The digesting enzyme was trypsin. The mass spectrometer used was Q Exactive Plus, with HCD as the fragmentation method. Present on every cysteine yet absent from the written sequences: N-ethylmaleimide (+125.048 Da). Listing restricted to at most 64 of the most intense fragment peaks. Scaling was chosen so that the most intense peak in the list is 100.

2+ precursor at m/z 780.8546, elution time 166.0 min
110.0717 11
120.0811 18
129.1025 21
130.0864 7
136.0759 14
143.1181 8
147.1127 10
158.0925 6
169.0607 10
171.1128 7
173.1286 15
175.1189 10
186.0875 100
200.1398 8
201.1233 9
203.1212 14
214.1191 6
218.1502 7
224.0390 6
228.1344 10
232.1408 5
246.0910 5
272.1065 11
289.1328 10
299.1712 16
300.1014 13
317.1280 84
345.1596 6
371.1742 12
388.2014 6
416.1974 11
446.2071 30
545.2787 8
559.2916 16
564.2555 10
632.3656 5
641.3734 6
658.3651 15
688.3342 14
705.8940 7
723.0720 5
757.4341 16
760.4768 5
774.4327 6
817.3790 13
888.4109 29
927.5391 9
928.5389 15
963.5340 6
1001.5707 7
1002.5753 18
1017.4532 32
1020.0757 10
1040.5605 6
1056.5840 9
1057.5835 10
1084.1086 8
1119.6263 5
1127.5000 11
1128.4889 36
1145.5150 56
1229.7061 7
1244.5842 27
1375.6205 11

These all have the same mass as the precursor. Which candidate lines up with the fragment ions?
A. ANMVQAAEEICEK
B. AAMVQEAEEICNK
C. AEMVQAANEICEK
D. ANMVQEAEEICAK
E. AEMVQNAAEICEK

The answer is D, ANMVQEAEEICAK. b and y ions matched in the spectrum: 8 for A, 1 for B, 1 for C, 14 for D and 3 for E.

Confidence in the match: 0.99
Assigned peaks: 129.1025 (y1-H2O); 130.0864 (y1-NH3); 147.1127 (y1); 158.0925 (a2); 169.0607 (b2-NH3); 186.0875 (b2); 200.1398 (y2-H2O); 201.1233 (y2-NH3); 218.1502 (y2); 228.1344 (internal VQ); 246.0910 (internal NM); 289.1328 (a3); 300.1014 (b3-NH3); 317.1280 (b3); 345.1596 (internal NMV); 388.2014 (a4); 416.1974 (b4); 446.2071 (y3); 559.2916 (y4); 564.2555 (y9-H2O(2+)); 688.3342 (y5); 817.3790 (y6); 888.4109 (y7); 1017.4532 (y8); 1127.5000 (y9-H2O); 1128.4889 (y9-NH3); 1145.5150 (y9); 1244.5842 (y10); 1375.6205 (y11)